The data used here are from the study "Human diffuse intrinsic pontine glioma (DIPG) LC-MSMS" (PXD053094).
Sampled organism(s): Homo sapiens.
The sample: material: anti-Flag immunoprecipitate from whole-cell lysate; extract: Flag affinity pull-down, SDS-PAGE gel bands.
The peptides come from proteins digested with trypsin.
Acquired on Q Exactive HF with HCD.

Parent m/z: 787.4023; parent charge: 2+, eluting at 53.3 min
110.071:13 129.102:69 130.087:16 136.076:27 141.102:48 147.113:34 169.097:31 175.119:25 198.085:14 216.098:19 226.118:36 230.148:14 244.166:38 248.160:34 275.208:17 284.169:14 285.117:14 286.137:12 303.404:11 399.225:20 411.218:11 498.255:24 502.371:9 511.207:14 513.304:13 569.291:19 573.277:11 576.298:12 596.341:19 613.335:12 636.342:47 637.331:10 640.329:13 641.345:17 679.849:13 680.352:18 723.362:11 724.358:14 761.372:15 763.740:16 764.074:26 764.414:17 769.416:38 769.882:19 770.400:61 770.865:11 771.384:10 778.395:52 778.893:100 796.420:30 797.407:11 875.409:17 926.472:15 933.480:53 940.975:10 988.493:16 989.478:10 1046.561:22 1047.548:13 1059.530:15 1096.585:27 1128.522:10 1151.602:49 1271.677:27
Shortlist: {"QSSPQLHNLASYTK": "very high"}
PTMs: none; Formula: C68H108N20O23; Calculated monoisotopic mass: 1572.7896 Da; Precursor mass error: +0.3 ppm; Share of listed intensity explained: 47%; Cleavages seen: 10 of 13; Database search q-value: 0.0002; Source protein: Dynamin-binding protein (DNMBP, Q6XZF7); Position in protein: 494-507; Residues whose order the peaks leave open: Q1-S2, P4-Q5, N8-L9
Labelled peaks: [(110.07, "immonium H"), (129.10, "y1-H2O"), (130.09, "y1-NH3"), (136.08, "immonium Y"), (147.11, "y1"), (198.09, "b2-H2O"), (216.10, "b2"), (226.12, "int. PQ"), (230.15, "y2-H2O"), (248.16, "y2"), (285.12, "b3-H2O"), (411.22, "y3"), (498.26, "y4"), (569.29, "y5"), (636.34, "y11++"), (679.85, "y12++"), (680.35, "y12++ isotope"), (778.89, "precursor-NH3++"), (796.42, "y7"), (875.41, "b8-NH3"), (933.48, "y8"), (988.49, "b9-NH3"), (1046.56, "y9"), (1059.53, "b10-NH3"), (1271.68, "y11")]